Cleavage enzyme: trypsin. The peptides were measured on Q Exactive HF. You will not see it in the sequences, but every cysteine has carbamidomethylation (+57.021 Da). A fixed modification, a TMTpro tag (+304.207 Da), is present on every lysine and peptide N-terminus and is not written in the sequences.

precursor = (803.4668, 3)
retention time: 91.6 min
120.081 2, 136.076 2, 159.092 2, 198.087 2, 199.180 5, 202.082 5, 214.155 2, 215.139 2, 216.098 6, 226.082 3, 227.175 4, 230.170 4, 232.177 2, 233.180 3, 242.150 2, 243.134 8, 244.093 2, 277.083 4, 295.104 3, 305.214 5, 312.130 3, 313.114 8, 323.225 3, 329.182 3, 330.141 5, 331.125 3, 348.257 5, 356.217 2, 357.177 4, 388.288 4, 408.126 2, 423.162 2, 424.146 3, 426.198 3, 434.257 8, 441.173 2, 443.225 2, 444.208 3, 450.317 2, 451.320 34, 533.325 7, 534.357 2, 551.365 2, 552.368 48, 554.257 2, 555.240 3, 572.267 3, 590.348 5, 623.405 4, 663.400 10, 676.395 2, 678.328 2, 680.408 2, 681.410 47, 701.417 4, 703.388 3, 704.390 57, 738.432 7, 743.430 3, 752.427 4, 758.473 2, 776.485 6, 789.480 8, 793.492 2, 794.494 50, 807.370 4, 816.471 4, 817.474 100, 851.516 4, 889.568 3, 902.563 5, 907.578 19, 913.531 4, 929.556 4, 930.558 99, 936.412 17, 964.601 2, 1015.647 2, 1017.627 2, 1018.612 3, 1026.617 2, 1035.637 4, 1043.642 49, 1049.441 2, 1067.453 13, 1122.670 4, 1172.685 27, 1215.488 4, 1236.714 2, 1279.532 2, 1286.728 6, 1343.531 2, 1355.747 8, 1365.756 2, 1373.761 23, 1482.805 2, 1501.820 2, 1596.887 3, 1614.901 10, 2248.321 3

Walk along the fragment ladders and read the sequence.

Taking the precursor at m/z 803.4668 with its charge of 3+, we get a neutral mass of 2407.379 Da.

y fragments, read from the C-terminus, starting with one water and one proton (19.018):
y1 451.320: +432.302 = K(+304.21)
y2 552.368: +101.048 = T
y3 681.410: +129.042 = E
y4 794.494: +113.084 = L/I
y5 907.578: +113.084 = L/I
y6 1035.637: +128.059 = Q
y7 1122.670: +87.033 = S
y8 1236.714: +114.044 = N
y9 1365.756: +129.042 = E
Interval from the last y ion to the full peptide (MH+): 1042.63 = an open gap

b ions, from the N-terminus, starting at a proton (1.007):
b1 434.257: +433.250 = E with the terminal +304.21
b2 533.325: +99.068 = V
b3 590.348: +57.023 = G
b4 704.390: +114.042 = N
b5 817.474: +113.084 = L/I
b6 930.558: +113.084 = L/I
b7 1043.642: +113.084 = L/I
b8 1172.685: +129.043 = E
b9 1286.728: +114.043 = N
b10 1373.761: +87.033 = S
b11 1501.820: +128.059 = Q
b12 1614.901: +113.081 = L/I

The peptide in the match is EVGNLLLENSQLLETK, at 2407.382 Da by calculation. The mass differences alone cannot distinguish L from I.

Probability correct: 0.99
Labelled peaks: 817.474 (b_5+) | 930.558 (b_6+) | 704.390 (b_4+) | 794.494 (y_4+) | 1043.642 (b_7+) | 552.368 (y_2+) | 681.410 (y_3+) | 451.320 (y_1+) | 1172.685 (b_8+) | 1373.761 (b_10+) | 907.578 (y_5+) | 663.400 (y_3-H2O+) | 1614.901 (b_12+) | 789.480 (a_5+) | 243.134 (LE internal) | 1355.747 (b_10-H2O+) | 434.257 (b_1+) | 313.114 (ENS-H2O internal) | 533.325 (b_2+) | 1286.728 (b_9+) | 776.485 (y_4-H2O+) | 216.098 (SQ internal) | 202.082 (NS internal) | 330.141 (NSQ internal) | 590.348 (b_3+) | 305.214 (cleaved tag) | 902.563 (a_6+) | 199.180 (LL-CO internal) | 1035.637 (y_6+) | 227.175 (LL internal) | 913.531 (b_6-NH3+) | 357.177 (LEN internal) | 1122.670 (y_7+) | 1596.887 (b_12-H2O+) | 312.130 (NSQ-H2O internal) | 444.208 (LENS internal) | 329.182 (SQL internal) | 226.082 (EN-H2O internal) | 1018.612 (y_6-NH3+) | 331.125 (ENS internal) | 889.568 (y_5-H2O+) | 443.225 (NSQL internal) | 1236.714 (y_8+) | 1501.820 (b_11+) | 244.093 (EN internal) | 215.139 (LE-CO internal) | 1017.627 (y_6-H2O+) | 1015.647 (a_7+) | 676.395 (a_4+) | 356.217 (LLE internal) | 198.087 (SQ-H2O internal) | 242.150 (QL internal) | 1026.617 (b_7-NH3+) | 214.155 (QL-CO internal) | 1365.756 (y_9+) | 534.357 (y_2-H2O+)
Another precursor seems to contribute: DEEEEMM[Oxidation]EVLLDATK (3+), giving 623.405 (y_3+) | 678.328 (b_3+) | 738.432 (y_4+) | 807.370 (b_4+) | 851.516 (y_5+) | 936.412 (b_5+) | 964.601 (y_6+) | 1067.453 (b_6+) | 1343.531 (b_8+)